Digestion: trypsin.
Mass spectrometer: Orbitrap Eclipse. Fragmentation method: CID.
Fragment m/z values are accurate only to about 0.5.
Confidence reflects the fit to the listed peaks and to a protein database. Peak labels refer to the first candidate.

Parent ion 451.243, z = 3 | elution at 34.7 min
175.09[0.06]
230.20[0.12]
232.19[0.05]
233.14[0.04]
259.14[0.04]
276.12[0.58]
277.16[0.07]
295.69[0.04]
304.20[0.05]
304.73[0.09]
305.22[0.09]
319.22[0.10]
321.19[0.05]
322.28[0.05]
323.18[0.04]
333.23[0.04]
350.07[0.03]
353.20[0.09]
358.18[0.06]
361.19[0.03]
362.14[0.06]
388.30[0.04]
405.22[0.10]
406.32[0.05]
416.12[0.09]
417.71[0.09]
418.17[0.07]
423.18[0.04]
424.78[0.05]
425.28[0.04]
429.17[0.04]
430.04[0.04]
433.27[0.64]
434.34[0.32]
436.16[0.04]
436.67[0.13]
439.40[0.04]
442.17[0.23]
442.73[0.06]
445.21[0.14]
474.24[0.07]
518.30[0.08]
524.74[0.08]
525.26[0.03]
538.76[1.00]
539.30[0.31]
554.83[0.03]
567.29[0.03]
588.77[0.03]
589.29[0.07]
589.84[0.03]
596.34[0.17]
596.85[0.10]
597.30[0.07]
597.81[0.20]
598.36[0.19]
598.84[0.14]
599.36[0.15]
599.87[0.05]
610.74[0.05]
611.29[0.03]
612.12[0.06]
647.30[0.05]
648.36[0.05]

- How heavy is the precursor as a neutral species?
  Applying (m/z − 1.00728) × 3 yields 1350.707 Da.

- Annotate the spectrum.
  175.09 y1 | 276.12 y2 | 353.20 b3(2+) | 405.22 y3 | 417.71 b4(2+) | 445.21 precursor-H2O(3+) | 518.30 y4 | 538.76 b6(2+) | 647.30 y5

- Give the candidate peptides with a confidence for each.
  * [TMTpro]-ERDELETR, 0.99

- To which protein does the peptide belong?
  Transcriptional regulator, XRE family (KY5_3755c, A0A291QBD1), residues 78 to 85; number of other genes with the same peptide: 1.

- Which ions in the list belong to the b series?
  b3, b4 and b6.

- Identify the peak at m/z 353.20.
  The ion b3(2+) gives the peak at m/z 353.20; it corresponds to the first 3 residues (ERD), charge 2+.

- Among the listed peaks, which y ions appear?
  y1, y2, y3, y4 and y5.